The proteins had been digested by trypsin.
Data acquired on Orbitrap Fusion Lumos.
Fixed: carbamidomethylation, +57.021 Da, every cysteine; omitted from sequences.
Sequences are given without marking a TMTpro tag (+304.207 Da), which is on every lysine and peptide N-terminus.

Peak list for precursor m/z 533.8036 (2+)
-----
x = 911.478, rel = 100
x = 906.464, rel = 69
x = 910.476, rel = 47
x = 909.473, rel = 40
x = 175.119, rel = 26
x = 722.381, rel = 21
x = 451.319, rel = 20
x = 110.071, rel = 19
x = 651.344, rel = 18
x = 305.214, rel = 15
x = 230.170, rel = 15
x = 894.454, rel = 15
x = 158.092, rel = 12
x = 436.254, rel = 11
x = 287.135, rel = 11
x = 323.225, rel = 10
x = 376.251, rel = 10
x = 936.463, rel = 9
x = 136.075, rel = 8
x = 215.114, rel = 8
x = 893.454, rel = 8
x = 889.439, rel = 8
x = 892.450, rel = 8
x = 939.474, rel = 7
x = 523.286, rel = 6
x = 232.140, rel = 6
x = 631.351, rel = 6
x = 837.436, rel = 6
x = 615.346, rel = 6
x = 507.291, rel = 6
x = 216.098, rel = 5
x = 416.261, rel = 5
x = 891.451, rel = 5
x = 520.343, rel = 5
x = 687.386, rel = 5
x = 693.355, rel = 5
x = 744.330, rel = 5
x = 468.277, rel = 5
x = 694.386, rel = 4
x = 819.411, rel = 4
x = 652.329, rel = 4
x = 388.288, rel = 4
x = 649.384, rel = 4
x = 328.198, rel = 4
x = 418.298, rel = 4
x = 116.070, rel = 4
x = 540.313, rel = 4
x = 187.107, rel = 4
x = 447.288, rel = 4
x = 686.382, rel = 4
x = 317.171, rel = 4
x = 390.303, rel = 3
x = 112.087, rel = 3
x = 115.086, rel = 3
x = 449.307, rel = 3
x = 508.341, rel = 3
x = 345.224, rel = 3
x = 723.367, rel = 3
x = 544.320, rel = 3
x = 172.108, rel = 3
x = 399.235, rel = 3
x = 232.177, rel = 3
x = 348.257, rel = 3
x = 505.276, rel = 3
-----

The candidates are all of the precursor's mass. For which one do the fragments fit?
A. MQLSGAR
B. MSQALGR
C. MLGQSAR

Choose B, MSQALGR.

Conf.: secure, 99%
Identified fragments:
m/z 112.087: immonium R-NH3
m/z 158.092: y1-NH3
m/z 175.119: y1
m/z 215.114: y2-NH3
m/z 232.140: y2
m/z 305.214: whole tag
m/z 328.198: y3-NH3
m/z 345.224: y3
m/z 399.235: y4-NH3
m/z 416.261: y4
m/z 436.254: b1
m/z 505.276: b2-H2O
m/z 523.286: b2
m/z 544.320: y5
m/z 631.351: y6
m/z 651.344: b3
m/z 694.386: a4
m/z 722.381: b4